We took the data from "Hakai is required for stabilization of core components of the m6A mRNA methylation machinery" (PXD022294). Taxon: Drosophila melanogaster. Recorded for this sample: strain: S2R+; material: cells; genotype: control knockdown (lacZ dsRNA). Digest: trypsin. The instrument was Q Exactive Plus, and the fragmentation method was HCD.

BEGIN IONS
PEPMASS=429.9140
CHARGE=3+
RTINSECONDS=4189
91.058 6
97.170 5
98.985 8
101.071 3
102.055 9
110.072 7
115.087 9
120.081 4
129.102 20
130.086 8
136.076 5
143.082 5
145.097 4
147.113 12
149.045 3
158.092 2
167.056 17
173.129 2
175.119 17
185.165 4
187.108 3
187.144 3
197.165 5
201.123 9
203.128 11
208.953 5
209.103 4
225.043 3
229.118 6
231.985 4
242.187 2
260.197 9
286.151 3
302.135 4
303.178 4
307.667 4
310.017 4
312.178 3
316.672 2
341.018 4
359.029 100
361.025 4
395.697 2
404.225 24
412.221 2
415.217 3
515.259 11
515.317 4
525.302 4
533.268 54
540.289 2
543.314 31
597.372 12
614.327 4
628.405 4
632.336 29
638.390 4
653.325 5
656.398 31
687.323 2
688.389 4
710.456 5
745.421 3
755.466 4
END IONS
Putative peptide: KTEALLVETQR 0.99
Calculated monoisotopic mass: 1286.7194 Da
Backbone bonds with an ion: 6 of 10
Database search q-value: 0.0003
Taxon: Drosophila melanogaster
Precursor neutral mass: 1286.720 Da
Peak identities:
101.07  imm(Q)
102.06  imm(E)
158.09  y1-NH3+
175.12  y1+
286.15  y2-NH3+
302.14  internal-TEA
303.18  y2+
307.67  y5-H2O++
316.67  y5++
404.23  y3+
412.22  b4-H2O+
415.22  internal-TEAL
515.26  y4-H2O+
515.32  a5+
525.30  b5-H2O+
533.27  y4+
543.31  b5+
614.33  y5-H2O+
628.41  a6+
632.34  y5+
638.39  b6-H2O+
656.40  b6+
745.42  y6+
755.47  b7+